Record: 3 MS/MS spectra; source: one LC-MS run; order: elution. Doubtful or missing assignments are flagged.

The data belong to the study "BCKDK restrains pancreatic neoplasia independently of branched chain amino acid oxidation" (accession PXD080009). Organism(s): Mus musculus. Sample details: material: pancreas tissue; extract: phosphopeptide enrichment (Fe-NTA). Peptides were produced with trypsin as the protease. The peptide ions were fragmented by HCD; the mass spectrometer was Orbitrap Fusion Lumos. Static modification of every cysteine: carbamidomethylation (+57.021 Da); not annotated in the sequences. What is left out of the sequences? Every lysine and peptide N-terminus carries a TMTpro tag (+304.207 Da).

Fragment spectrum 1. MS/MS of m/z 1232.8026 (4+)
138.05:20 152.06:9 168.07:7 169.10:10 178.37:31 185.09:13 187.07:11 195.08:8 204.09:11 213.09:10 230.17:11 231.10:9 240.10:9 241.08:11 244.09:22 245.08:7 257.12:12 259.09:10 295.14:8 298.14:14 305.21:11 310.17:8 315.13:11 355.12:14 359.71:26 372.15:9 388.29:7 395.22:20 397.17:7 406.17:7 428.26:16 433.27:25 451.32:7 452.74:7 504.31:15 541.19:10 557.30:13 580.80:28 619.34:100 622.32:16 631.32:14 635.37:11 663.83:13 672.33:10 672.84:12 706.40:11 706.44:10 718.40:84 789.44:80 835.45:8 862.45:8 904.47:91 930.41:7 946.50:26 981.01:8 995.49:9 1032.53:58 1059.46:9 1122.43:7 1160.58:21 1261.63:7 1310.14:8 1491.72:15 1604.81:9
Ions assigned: b1+ +Q 433.27, b2+ +A 504.31, b3+ +D 619.34, b4+ +V 718.40, b5+ +A 789.44, b6+ +D 904.47, b7+ +Q 1032.53, b8+ +Q 1160.58, b9+ +T 1261.63, b11+ +TE 1491.72, b12+ +L 1604.81, y3-H3PO4+ 635.37, y4-H3PO4+ 706.40, y5-H3PO4+ 835.45, y12-H3PO4++ 995.49, int PA 169.10, int AD 187.07, int TE-H2O 213.09, int TE 231.10, int EE-H2O 241.08, int DQ 244.09, int QQ 257.12, int EE 259.09, int PAE 298.14, int ADQ 315.13, int DQQ 372.15, intact tag 305.21
Candidate: QADVADQQTTELPAENGETENQS[Phospho]PAS[Phospho]EEEKEAKS[Phospho]D - 75%; else QADVADQQTTELPAENGET[Phospho]ENQSPAS[Phospho]EEEKEAKS[Phospho]D - 5%; else anything else - 20%
Localization is not certain.

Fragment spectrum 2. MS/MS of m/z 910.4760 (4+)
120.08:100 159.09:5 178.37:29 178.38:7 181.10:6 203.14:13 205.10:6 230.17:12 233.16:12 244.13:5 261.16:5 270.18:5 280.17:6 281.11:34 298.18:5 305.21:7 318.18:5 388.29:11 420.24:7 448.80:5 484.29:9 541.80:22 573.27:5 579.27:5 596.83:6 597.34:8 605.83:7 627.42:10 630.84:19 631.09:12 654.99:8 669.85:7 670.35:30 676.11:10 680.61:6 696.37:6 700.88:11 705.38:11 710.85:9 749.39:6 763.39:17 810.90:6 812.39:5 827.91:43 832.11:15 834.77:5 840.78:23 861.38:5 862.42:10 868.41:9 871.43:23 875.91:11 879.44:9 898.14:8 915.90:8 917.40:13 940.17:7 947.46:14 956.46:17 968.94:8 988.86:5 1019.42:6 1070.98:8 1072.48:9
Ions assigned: y2+ +IA 203.14, b1+ +D 420.24, b3++ +KD 484.29, b4++ +D 541.80, b5++ +Q 605.83, b6++ +E 670.35, b7++ +W 763.39, b8++ +E 827.91, b9++ +S 871.43, b14+++ 879.44, b9-H2O++ 862.42, b11-H3PO4++ 956.46, int FI-CO 233.16, int SGV 244.13, int FI 261.16, int GVI 270.18, int PTV-H2O 280.17, int PTV 298.18, int PPK 627.42, Imm-F 120.08, Imm-W 159.09, intact tag 305.21
Candidate: DKDDQEWESTS[Phospho]PPKPTVFISGVIA - 65%; else DKDDQEWEST[Phospho]SPPKPTVFISGVIA - 10%; else DKDDQEWES[Phospho]TSPPKPTVFISGVIA - 10%; else anything else - 15%
Localization is not certain.

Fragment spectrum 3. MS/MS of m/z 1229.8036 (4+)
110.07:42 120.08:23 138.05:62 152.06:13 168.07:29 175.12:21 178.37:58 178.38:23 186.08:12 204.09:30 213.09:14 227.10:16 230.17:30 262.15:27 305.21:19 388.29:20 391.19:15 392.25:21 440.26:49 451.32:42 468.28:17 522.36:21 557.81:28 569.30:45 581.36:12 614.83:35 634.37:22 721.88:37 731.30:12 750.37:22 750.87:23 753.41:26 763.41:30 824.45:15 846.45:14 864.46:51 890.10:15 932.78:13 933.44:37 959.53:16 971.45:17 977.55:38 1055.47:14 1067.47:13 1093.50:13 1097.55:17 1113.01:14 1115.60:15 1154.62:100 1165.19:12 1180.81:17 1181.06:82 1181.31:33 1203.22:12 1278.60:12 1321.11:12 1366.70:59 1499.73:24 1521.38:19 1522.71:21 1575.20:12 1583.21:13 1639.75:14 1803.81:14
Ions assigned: y1+ +R 175.12, y2+ +S 262.15, y3+ +E 391.19, y10+ 1499.73, y10++ 750.37, y16++ 1093.50, y21+++ 932.78, b1+ +S 392.25, b3+ +LE 634.37, b4+ +E 763.41, b5+ +T 864.46, b6+ +L 977.55, b7++ +H 557.81, b8++ +N 614.83, b10++ +VD 721.88, b5-H2O+ 846.45, b6-H2O+ 959.53, Imm-H 110.07, intact tag 305.21, y10++ iso1 750.87
Candidate: SLEETLHNVDLS[Phospho]S[Phospho]DDELPRDEEALEDSAEEKMEESR selected as M+1 - 90%
Theoretical neutral mass: 4914.1812 Da | Bonds covered: 14 of 35